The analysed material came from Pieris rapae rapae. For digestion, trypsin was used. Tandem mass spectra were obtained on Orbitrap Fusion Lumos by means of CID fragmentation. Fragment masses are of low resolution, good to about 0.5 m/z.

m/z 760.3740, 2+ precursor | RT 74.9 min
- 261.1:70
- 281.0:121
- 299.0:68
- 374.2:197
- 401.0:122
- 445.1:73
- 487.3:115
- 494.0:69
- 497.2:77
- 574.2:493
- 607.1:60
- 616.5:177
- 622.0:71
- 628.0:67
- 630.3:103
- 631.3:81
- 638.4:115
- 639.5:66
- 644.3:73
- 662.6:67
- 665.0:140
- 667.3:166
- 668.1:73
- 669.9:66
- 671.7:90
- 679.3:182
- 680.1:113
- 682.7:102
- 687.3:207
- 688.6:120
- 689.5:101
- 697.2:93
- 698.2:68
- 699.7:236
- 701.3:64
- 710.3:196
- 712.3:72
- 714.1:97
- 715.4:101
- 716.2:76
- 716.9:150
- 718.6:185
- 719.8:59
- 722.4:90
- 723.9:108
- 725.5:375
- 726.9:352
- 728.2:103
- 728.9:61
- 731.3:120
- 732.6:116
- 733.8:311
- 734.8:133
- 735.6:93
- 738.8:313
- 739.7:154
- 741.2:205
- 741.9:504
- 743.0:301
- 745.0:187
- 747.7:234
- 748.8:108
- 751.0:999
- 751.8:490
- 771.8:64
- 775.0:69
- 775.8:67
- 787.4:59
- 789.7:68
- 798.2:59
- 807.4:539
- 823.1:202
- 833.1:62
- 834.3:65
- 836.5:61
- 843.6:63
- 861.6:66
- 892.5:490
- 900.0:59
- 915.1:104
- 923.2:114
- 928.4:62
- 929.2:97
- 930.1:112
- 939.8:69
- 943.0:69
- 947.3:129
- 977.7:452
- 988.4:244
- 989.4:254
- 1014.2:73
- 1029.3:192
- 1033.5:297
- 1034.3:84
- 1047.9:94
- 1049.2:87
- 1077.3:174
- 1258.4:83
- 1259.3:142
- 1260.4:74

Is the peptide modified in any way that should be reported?
Yes, the peptide carries carbamidomethylation on C1.

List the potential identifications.
C(+57.02)TNDNEVLSLLNK (99%)

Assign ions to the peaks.
751.0 (p-H2O++); 574.2 (y5+); 1033.5 (b9+); 687.3 (y6+); 374.2 (y3+); 1029.3 (y9+); 1259.3 (b11+); 487.3 (y4+); 929.2 (b8-NH3+); 1258.4 (y11+); 1260.4 (b11+ 13C); 261.1 (y2+); 928.4 (b8-H2O+); 833.1 (b7+)

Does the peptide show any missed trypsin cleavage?
None were missed.